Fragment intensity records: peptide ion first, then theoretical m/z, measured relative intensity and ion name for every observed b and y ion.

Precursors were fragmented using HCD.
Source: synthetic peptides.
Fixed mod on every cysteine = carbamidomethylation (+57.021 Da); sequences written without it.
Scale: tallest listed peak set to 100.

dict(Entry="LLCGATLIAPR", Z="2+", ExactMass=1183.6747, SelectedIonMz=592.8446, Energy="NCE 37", peak_list=[
    (175.119,10,"y1"),
    (227.175,18,"b2"),
    (272.172,19,"y2"),
    (343.209,32,"y3"),
    (387.206,4,"b3"),
    (456.293,31,"y4"),
    (479.761,1,"y9++"),
    (569.377,28,"y5"),
    (616.312,2,"b6"),
    (670.425,44,"y6"),
    (741.462,21,"y7"),
    (798.483,76,"y8"),
    (958.514,100,"y9"),
    (1071.598,6,"y10")
])

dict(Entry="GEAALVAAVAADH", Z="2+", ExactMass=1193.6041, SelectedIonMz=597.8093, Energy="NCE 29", peak_list=[
    (156.077,25,"y1"),
    (187.071,44,"b2"),
    (258.108,84,"b3"),
    (271.104,27,"y2"),
    (329.146,57,"b4"),
    (342.141,28,"y3"),
    (377.198,1,"y8++"),
    (413.178,42,"y4"),
    (433.740,1,"y9++"),
    (442.230,34,"b5"),
    (512.246,27,"y5"),
    (541.298,14,"b6"),
    (583.283,43,"y6"),
    (612.335,6,"b7"),
    (654.321,100,"y7"),
    (683.372,5,"b8"),
    (753.389,80,"y8"),
    (782.441,2,"b9"),
    (866.473,32,"y9"),
    (937.510,13,"y10"),
    (1008.547,7,"y11")
])

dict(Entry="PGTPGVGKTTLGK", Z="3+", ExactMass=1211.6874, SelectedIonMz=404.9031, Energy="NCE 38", peak_list=[
    (147.113,25,"y1"),
    (155.081,100,"b2"),
    (204.134,65,"y2"),
    (256.129,39,"b3"),
    (317.218,27,"y3"),
    (324.208,4,"y6++"),
    (352.719,4,"y7++"),
    (402.253,3,"y8++"),
    (410.203,15,"b5"),
    (418.266,22,"y4"),
    (430.764,6,"y9++"),
    (479.290,26,"y10++"),
    (505.287,2,"b11++"),
    (509.272,2,"b6"),
    (519.314,35,"y5"),
    (558.325,4,"y12++"),
    (647.409,7,"y6"),
    (704.430,33,"y7"),
    (803.499,8,"y8"),
    (860.520,24,"y9"),
    (957.573,8,"y10")
])

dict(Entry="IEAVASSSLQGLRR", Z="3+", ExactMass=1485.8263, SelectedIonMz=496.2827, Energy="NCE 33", peak_list=[
    (175.119,5,"y1"),
    (243.134,21,"b2"),
    (314.171,8,"b3"),
    (331.220,2,"y2"),
    (371.738,2,"y6++"),
    (413.239,1,"b4"),
    (444.304,2,"y3"),
    (458.770,3,"y8++"),
    (501.326,4,"y4"),
    (502.286,10,"y9++"),
    (537.804,36,"y10++"),
    (587.339,23,"y11++"),
    (622.857,100,"y12++"),
    (629.384,1,"y5"),
    (658.341,4,"b7"),
    (687.378,43,"y13++"),
    (742.468,6,"y6"),
    (916.532,3,"y8"),
    (1003.564,3,"y9"),
    (1074.601,2,"y10")
])

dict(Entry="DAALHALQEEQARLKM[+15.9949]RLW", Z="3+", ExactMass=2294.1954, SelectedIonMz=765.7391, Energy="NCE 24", peak_list=[
    (187.071,7,"b2"),
    (205.097,4,"y1"),
    (258.108,52,"b3"),
    (371.193,15,"b4"),
    (508.251,31,"b5"),
    (579.289,21,"b6"),
    (609.350,8,"y9++"),
    (673.872,11,"y10++"),
    (692.373,11,"b7"),
    (717.360,3,"b13++"),
    (738.393,13,"y11++"),
    (802.422,20,"y12++"),
    (820.431,4,"b8"),
    (858.964,49,"y13++"),
    (862.497,15,"y6"),
    (894.483,85,"y14++"),
    (949.474,3,"b9"),
    (963.012,100,"y15++"),
    (1019.554,14,"y16++"),
    (1055.073,3,"y17++")
])

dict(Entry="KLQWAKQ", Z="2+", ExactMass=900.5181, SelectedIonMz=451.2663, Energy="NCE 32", peak_list=[
    (147.076,100,"y1"),
    (242.186,9,"b2"),
    (275.171,43,"y2"),
    (346.208,19,"y3"),
    (370.245,17,"b3"),
    (532.288,21,"y4"),
    (556.324,9,"b4"),
    (627.361,28,"b5"),
    (660.346,13,"y5"),
    (755.456,17,"b6"),
    (773.430,23,"y6")
])